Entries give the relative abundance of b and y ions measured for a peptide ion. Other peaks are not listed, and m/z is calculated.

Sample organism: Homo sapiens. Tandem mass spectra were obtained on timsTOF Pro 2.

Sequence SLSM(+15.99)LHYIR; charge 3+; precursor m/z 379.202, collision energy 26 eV
548.275 999 b5+
435.191 570 b4+
343.171 450 b6++
451.266 447 y3+
588.325 429 y4+
288.203 246 y2+
848.397 200 b7+
685.334 117 b6+
701.409 26 y5+

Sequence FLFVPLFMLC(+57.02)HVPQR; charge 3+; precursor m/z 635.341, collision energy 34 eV
699.363 999 y11++
261.160 973 b2+
878.973 947 y14++
1187.581 660 y9+
408.228 643 b3+
499.299 625 y4+
909.472 591 y7+
400.230 374 y3+
801.422 313 b13++

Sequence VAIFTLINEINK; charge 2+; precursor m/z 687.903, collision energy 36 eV
944.541 999 y8+
617.325 839 y5+
730.409 628 y6+
1091.609 602 y9+
284.197 563 b3+
532.313 551 b5+
758.481 468 b7+
431.265 448 b4+
645.397 416 b6+
843.493 391 y7+
1275.731 378 y11+
503.282 371 y4+
1001.567 371 b9+
1204.694 371 y10+
872.524 346 b8+
1114.651 301 b10+

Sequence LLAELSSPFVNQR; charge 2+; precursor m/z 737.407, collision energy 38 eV
934.474 999 y8+
760.410 988 y6+
1047.558 619 y9+
847.442 471 y7+
1247.638 445 y11+
627.371 384 b6+
417.220 376 y3+
298.213 343 b3+
427.255 289 b4+
663.357 278 y5+
540.339 259 b5+
1176.601 226 y10+
714.403 178 b7+
516.289 172 y4+
303.178 156 y2+
227.175 145 b2+
1360.722 130 y12+
1057.593 52 b10+